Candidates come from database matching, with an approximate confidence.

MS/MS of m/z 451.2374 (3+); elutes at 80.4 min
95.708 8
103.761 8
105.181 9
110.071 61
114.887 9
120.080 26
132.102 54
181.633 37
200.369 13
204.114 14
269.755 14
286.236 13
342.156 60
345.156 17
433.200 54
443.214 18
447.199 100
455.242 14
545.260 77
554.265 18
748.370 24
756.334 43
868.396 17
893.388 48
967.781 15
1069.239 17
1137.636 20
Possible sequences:
* FGHIEGDHLTLL [99%]
Molecular formula: C62H94N16O18; Precursor mass error: -2.1 ppm; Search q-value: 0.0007; Termini: one end was not made by the enzyme
Explained peaks: Imm-H = 110.071, Imm-F = 120.080, y1 = 132.102, b3 = 342.156, b8²⁺ = 447.199, b4 = 455.242, b10-H2O²⁺ = 545.260, b10²⁺ = 554.265, b7 = 756.334, b8 = 893.388

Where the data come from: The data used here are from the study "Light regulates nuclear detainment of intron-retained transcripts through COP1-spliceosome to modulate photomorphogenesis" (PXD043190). Origin (species): Arabidopsis thaliana. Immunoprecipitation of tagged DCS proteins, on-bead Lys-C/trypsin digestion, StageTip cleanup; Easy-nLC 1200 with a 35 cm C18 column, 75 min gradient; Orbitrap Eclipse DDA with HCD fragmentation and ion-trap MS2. Sample conditions: genotype: DCS2 overexpression (YFP tag); treatment: immunoprecipitation bait DCS2 (YFP tag). Digestion of the proteins employed trypsin. Fragmentation method: HCD.